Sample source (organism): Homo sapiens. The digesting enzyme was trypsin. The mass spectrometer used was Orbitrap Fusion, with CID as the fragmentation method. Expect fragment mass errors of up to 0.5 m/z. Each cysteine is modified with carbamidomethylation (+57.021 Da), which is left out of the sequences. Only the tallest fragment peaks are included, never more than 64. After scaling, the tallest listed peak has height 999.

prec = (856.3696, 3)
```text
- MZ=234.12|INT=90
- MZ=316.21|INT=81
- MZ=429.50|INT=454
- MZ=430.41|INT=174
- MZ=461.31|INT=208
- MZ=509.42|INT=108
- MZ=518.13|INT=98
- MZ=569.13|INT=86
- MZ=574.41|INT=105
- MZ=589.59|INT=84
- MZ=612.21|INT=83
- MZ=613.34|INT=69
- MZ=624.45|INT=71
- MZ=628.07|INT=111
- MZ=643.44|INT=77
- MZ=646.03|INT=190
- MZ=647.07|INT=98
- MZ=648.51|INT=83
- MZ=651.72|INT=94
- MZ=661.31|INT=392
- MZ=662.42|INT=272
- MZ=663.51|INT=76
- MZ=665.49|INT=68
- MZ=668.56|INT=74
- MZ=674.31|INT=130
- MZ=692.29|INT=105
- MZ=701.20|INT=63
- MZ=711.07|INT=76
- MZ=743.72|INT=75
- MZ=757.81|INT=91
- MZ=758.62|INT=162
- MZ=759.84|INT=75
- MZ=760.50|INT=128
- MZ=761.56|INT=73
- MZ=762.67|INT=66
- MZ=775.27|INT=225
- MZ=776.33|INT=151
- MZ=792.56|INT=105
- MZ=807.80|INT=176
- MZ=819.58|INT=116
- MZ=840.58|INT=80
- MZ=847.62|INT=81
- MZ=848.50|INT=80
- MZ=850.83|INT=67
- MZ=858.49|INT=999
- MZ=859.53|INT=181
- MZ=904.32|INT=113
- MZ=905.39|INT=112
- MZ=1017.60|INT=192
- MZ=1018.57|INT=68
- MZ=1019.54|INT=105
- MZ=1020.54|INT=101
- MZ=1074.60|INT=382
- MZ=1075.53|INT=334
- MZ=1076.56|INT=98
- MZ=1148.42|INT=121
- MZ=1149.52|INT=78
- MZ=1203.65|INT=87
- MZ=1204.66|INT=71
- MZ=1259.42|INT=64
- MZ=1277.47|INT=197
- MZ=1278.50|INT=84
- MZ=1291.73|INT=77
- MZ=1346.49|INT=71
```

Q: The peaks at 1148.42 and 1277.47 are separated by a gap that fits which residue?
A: The distance between the peaks is 129.05, which fits the residue mass of glutamate (E), 129.04.

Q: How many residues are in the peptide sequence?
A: Peptide length = 23 residues.

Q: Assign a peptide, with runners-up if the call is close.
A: SDISDQEEDEESEGCPVSINLSK [confident]

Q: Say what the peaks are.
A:
y2	234.12
b3	316.21
y8^2	429.50
y4	461.31
y9^2	509.42
b5	518.13
y5	574.41
y6-H2O	643.44
y12^2	646.03
y6	661.31
y7	760.50
y7 iso1	761.56
b7 or y14^2	775.27
y8-NH3	840.58
b8	904.32
y9	1017.60
y9 iso1	1018.57
y10	1074.60
b10	1148.42
b10 iso1	1149.52
y11	1203.65
y11 iso1	1204.66
b11-H2O	1259.42
b11	1277.47
b11 iso1	1278.50
b12-H2O	1346.49

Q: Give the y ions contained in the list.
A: y2, y4, y5, y6, y7, y8, y9, y10, y11 and y12.

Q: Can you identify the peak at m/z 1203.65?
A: m/z: 1203.65 | Ion: y11 | Description: the last 11 residues (EGCPVSINLSK), charge 1+

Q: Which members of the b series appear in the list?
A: b3, b5, b8, b10 and b11.

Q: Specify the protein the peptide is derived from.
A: Pericentriolar material 1 protein (PCM1, Q15154), residues 1765 to 1787.